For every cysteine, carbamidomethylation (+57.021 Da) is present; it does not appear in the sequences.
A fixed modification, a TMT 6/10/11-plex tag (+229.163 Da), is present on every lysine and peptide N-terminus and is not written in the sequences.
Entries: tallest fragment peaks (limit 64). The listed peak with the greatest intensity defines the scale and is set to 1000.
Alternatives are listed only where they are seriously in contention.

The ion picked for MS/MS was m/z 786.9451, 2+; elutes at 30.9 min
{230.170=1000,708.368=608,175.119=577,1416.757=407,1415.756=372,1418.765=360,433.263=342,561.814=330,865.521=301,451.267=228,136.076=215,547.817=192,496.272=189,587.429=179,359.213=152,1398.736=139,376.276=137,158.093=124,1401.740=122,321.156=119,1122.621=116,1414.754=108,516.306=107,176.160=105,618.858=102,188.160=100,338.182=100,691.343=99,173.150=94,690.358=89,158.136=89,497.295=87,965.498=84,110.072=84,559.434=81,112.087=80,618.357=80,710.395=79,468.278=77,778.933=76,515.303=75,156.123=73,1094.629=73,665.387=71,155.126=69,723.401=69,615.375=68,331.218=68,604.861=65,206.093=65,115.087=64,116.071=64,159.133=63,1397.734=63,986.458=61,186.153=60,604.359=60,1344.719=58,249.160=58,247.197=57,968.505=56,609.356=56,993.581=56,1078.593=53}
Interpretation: KYDQELYR, high, 99%
Modified residues: only the fixed ones | Formula: C66[13C]8H115N15[15N]2O20 | Theoretical neutral mass: 1571.8713 Da | Error: +2.7 ppm | Intensity explained: 50% | Cleavages seen: 6 of 7 | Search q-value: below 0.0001 | Protein: Ryanodine receptor 1 (Ryr1, E9PZQ0) | Organism: Mus musculus
Fragment matches: {"tag ion": 230.17, "y5+": 708.37, "y1+": 175.12, "b5++": 561.81, "b3+": 865.52, "y3+": 451.27, "Imm-Y": 136.08, "b1+": 587.43, "y1-NH3+": 158.09, "y2-NH3+": 321.16, "b5+": 1122.62, "b6++ M+1": 618.86, "y2+": 338.18, "y5-NH3+": 691.34, "y5-H2O+": 690.36, "b4++": 497.30, "a1+": 559.43, "Imm-R-NH3": 112.09, "b6++": 618.36, "a5+": 1094.63, "y7+": 986.46, "b6-H2O++": 609.36, "b4+": 993.58}

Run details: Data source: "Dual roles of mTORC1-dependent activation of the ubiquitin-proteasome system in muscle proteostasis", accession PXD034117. The biological source of the sample is Mus musculus. Gastrocnemius or tibialis anterior lysed in SDC, trypsin digested, TMT 10-plex labeled, high-pH fractionated into 12 fractions; nanoLC (EASY-nLC 1000, C18, 90 min gradient) on Q Exactive HF, HCD. Recorded for this sample: material: skeletal muscle. Proteolysis was carried out with trypsin. The spectra were recorded on Q Exactive HF.